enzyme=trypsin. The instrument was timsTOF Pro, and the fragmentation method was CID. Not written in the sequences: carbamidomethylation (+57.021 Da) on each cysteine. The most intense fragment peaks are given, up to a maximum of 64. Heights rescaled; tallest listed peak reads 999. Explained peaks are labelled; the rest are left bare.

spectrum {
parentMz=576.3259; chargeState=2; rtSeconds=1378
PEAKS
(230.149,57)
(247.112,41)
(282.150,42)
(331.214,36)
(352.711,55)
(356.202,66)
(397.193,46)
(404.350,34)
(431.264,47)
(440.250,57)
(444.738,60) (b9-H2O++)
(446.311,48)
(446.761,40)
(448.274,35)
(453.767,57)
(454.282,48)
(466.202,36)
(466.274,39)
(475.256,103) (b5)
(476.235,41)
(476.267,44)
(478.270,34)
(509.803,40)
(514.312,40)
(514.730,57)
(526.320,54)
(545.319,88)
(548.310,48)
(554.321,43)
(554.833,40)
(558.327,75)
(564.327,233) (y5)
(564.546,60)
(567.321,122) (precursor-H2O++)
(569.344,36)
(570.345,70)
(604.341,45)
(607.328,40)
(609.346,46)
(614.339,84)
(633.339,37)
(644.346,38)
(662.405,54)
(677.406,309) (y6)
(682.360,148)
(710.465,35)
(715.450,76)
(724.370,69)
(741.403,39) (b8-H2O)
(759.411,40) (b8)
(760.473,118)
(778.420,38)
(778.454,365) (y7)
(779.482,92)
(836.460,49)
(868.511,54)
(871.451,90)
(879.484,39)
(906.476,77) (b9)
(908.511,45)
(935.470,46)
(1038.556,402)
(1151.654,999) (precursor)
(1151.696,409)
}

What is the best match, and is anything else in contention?
GSTKTLGNFVK
Certainty: confident, 99%
Other candidates: -

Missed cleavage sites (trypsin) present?
Count: 1. Location: after K4.

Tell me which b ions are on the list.
b5, b8 and b9.

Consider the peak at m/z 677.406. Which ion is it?
Ion y6 is the peak at m/z 677.406: the last 6 residues (LGNFVK), charge 1+.

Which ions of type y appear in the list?
y5, y6 and y7.